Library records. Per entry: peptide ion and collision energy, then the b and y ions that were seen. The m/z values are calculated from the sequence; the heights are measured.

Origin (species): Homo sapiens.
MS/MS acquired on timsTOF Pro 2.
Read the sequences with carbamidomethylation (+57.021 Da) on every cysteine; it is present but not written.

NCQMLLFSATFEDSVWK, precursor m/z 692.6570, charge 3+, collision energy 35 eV
1. [333.192, 62] y2
2. [403.139, 23] b3
3. [534.180, 55] b4
4. [634.320, 83] y5
5. [647.264, 21] b5
6. [763.362, 85] y6
7. [910.430, 43] y7
8. [1011.478, 89] y8
9. [1169.547, 100] y10
10. [1316.616, 60] y11

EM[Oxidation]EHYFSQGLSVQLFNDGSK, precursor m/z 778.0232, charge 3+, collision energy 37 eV
1. [291.166, 45] y3
2. [334.156, 46] y6++
3. [406.193, 10] y4
4. [454.727, 69] y8++
5. [470.679, 42] b7++
6. [504.261, 43] y9++
7. [520.236, 9] y5
8. [534.708, 32] b8++
9. [563.219, 46] b9++
10. [663.277, 100] b11++
11. [667.305, 47] y6
12. [780.389, 24] y7
13. [833.383, 9] b14++
14. [853.319, 21] b6
15. [908.447, 11] y8
16. [940.351, 43] b7
17. [1007.516, 29] y9
18. [1068.409, 19] b8
19. [1094.548, 21] y10
20. [1125.431, 46] b9
21. [1238.515, 69] b10
22. [1552.674, 10] b13

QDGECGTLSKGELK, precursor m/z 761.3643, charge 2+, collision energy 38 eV
1. [244.093, 11] b2
2. [260.197, 93] y2
3. [301.114, 73] b3
4. [389.239, 24] y3
5. [430.157, 52] b4
6. [446.261, 64] y4
7. [574.356, 100] y5
8. [590.188, 58] b5
9. [647.209, 49] b6
10. [661.388, 51] y6
11. [774.472, 51] y7
12. [861.341, 30] b8
13. [875.520, 59] y8
14. [932.541, 45] y9
15. [1092.572, 30] y10
16. [1262.532, 27] b12
17. [1278.636, 11] y12
18. [1375.616, 25] b13
19. [1393.663, 11] y13

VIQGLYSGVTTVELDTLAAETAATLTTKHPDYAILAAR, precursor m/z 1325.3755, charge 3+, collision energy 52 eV
1. [398.240, 42] b4
2. [674.387, 29] b6
3. [835.965, 38] y15++
4. [917.509, 88] b9
5. [1018.557, 31] b10
6. [1529.309, 100] y29++
7. [1607.354, 13] y31++

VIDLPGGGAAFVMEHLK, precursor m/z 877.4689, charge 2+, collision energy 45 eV
1. [213.160, 15] b2
2. [328.187, 100] b3
3. [441.271, 18] b4
4. [526.298, 13] y4
5. [652.366, 23] b7
6. [657.339, 38] y5
7. [756.407, 18] y6
8. [903.476, 17] y7
9. [974.513, 12] y8
10. [1045.550, 11] y9
11. [1102.571, 21] y10
12. [1159.593, 6] y11
13. [1216.614, 7] y12
14. [1313.667, 40] y13
15. [1541.778, 3] y15

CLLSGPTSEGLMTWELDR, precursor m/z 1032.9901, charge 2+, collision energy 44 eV
1. [274.122, 36] b2
2. [290.146, 19] y2
3. [387.206, 30] b3
4. [403.230, 38] y3
5. [474.238, 100] b4
6. [531.260, 19] b5
7. [532.273, 33] y4
8. [628.312, 39] b6
9. [718.352, 17] y5
10. [819.400, 30] y6
11. [945.435, 9] b9
12. [950.440, 20] y7
13. [1002.456, 9] b10
14. [1115.540, 27] b11
15. [1120.546, 8] y9
16. [1246.581, 8] b12
17. [1249.588, 38] y10
18. [1336.620, 30] y11
19. [1347.628, 10] b13
20. [1437.668, 8] y12
21. [1534.721, 39] y13
22. [1591.742, 8] y14
23. [1678.774, 20] y15

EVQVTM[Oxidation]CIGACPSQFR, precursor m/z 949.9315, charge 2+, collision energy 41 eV
1. [322.187, 20] y2
2. [357.177, 40] b3
3. [450.246, 54] y3
4. [456.245, 39] b4
5. [537.278, 36] y4
6. [557.293, 26] b5
7. [634.331, 100] y5
8. [704.328, 16] b6
9. [794.361, 39] y6
10. [864.359, 7] b7
11. [865.398, 31] y7
12. [922.420, 55] y8
13. [977.443, 42] b8
14. [1034.464, 20] b9
15. [1035.504, 7] y9
16. [1105.502, 7] b10
17. [1195.535, 17] y10
18. [1265.532, 7] b11
19. [1342.570, 17] y11
20. [1443.618, 22] y12
21. [1449.617, 7] b13
22. [1542.686, 8] y13

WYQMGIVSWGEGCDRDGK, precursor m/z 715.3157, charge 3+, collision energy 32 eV
1. [319.161, 58] y3
2. [350.150, 10] b2
3. [404.174, 23] y7++
4. [468.696, 50] y8++
5. [475.262, 48] y4
6. [478.208, 36] b3
7. [497.206, 17] y9++
8. [590.246, 48] y10++
9. [609.249, 11] b4
10. [633.762, 100] y11++
11. [666.270, 8] b5
12. [683.296, 33] y12++
13. [750.320, 42] y6
14. [768.349, 8] y14++
15. [779.354, 8] b6
16. [807.341, 34] y7
17. [833.869, 20] y15++
18. [897.898, 81] y16++
19. [936.384, 26] y8
20. [979.430, 39] y17++
21. [993.405, 14] y9
22. [999.417, 8] b17++
23. [1179.485, 18] y10
24. [1266.517, 20] y11
25. [1365.585, 18] y12
26. [1535.691, 9] y14

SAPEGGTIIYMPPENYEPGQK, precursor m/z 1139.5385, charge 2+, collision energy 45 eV
1. [429.246, 37] y4
2. [558.288, 100] y5
3. [713.346, 16] b8
4. [826.430, 39] b9
5. [989.494, 15] b10
6. [1061.490, 42] y9
7. [1120.534, 31] b11
8. [1158.543, 67] y10
9. [1289.583, 16] y11
10. [1452.646, 87] y12
11. [1565.730, 16] y13
12. [1678.815, 85] y14

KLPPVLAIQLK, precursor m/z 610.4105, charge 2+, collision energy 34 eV
1. [242.186, 87] b2
2. [648.444, 29] b6
3. [685.461, 100] y6
4. [719.481, 50] b7
5. [881.582, 73] y8
6. [978.635, 29] y9